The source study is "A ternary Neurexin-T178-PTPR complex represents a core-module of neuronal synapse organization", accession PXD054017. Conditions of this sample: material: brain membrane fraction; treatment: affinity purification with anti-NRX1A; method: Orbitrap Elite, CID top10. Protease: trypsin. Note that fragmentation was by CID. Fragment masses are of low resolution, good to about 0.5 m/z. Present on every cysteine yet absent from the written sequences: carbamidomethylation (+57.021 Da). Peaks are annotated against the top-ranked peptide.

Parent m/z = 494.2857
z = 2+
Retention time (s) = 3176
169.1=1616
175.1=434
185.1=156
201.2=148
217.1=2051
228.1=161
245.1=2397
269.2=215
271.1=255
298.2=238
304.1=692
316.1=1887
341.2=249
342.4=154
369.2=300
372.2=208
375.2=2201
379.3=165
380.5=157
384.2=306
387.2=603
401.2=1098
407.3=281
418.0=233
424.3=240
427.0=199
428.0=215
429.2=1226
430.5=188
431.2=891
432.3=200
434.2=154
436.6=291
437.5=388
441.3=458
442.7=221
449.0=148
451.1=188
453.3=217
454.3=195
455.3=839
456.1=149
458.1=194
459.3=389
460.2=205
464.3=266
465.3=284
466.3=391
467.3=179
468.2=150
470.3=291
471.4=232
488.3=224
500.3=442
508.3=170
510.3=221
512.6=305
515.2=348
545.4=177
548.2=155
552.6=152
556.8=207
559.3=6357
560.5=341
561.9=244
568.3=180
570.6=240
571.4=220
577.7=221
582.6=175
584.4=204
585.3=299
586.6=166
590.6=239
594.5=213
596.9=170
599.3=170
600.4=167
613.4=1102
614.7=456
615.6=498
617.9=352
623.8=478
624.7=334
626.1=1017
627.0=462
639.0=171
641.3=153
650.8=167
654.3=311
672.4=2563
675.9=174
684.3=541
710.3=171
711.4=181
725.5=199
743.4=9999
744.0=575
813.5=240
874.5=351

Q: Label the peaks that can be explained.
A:
175.1 → y1
304.1 → y2
375.2 → y3
488.3 → y4
559.3 → y5
672.4 → y6
743.4 → y7
874.5 → y8
245.1 → b2
316.1 → b3
429.2 → b4
500.3 → b5
613.4 → b6
813.5 → b8
470.3 → y4-H2O
298.2 → b3-H2O
217.1 → a2
401.2 → a4
560.5 → y5 isotope

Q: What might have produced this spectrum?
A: LMALALAER [0.99]

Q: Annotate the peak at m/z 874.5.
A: That peak, m/z 874.5, is y8: the last 8 residues (MALALAER), charge 1+.

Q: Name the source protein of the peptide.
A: Rho GTPase-activating protein 33 (Arhgap33, Q80YF9, Mus musculus), residues 919 to 927; the same sequence is also encoded elsewhere (other genes: 1).

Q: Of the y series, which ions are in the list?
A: y1, y2, y3, y4, y5, y6, y7 and y8.

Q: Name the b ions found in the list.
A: b2, b3, b4, b5, b6 and b8.